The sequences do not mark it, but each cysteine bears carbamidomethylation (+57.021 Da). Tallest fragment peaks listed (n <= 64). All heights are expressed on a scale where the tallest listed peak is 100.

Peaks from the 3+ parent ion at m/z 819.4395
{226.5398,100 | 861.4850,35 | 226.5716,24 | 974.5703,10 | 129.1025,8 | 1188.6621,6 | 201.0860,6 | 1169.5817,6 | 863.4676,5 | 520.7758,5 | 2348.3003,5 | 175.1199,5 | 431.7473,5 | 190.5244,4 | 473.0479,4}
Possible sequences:
* KVQQVEQEAEVDVLPYEAIIR, 0.90
Theoretical neutral mass: 2455.2959 Da
Precursor error: +0.3 ppm
Bonds covered: 6 of 20
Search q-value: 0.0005
Source protein: Alpha-aminoadipate reductase (FOMPIDRAFT_1038849, S8F684)
Location: 117-137
Observed mass: 2455.297 Da
Stretches of unproven order: K1-A9, D12-V13, P15-I20
Marked peaks:
861.49  y7
974.57  y8
1188.66  y10
1169.58  b10
520.78  b9²⁺
175.12  y1

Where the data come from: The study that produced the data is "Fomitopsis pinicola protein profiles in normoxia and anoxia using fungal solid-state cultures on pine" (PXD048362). The sample analysed here came from Fomitopsis pinicola. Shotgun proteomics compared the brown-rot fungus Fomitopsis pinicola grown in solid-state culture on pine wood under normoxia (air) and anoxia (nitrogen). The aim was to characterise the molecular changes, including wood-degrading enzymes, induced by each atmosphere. The protease used was trypsin. The data come from Orbitrap Exploris 480.